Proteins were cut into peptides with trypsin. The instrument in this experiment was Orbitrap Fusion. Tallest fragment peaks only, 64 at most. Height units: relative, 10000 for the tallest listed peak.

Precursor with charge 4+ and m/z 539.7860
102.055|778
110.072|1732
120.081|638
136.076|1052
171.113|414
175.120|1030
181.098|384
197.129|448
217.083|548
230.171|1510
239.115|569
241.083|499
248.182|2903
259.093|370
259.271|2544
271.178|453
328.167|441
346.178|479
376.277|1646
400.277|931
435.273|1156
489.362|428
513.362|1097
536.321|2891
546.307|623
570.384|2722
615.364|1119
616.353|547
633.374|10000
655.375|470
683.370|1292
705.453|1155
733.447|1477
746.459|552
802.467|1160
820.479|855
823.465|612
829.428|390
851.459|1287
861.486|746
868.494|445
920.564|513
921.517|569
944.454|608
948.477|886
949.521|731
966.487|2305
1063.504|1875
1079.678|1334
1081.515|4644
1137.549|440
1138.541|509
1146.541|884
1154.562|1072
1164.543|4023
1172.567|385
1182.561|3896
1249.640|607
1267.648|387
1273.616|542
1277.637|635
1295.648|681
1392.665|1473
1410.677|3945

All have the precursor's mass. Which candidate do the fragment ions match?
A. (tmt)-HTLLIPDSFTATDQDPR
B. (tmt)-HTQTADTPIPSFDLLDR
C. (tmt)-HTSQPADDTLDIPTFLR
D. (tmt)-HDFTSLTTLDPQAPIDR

Option C.

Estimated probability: 99%
Fragment matches: immonium H (110.072); immonium F (120.081); y1 (175.120); int. DT (217.083); cleaved tag (230.171); y2-NH3 (271.178); int. PTF-H2O (328.167); int. PTF (346.178); y3 (435.273); y4 (536.321); y5-H2O (615.364); y5-NH3 (616.353); y5 (633.374); a4 (655.375); b4 (683.370); y6 (746.459); a6 (823.465); b6 (851.459); y7 (861.486); b7-H2O (948.477); b7 (966.487); b8-H2O (1063.504); b8 (1081.515); a9 (1154.562); b9-H2O (1164.543); b9 (1182.561); a10 (1267.648); b10-H2O (1277.637); b10 (1295.648); b11-H2O (1392.665); b11 (1410.677)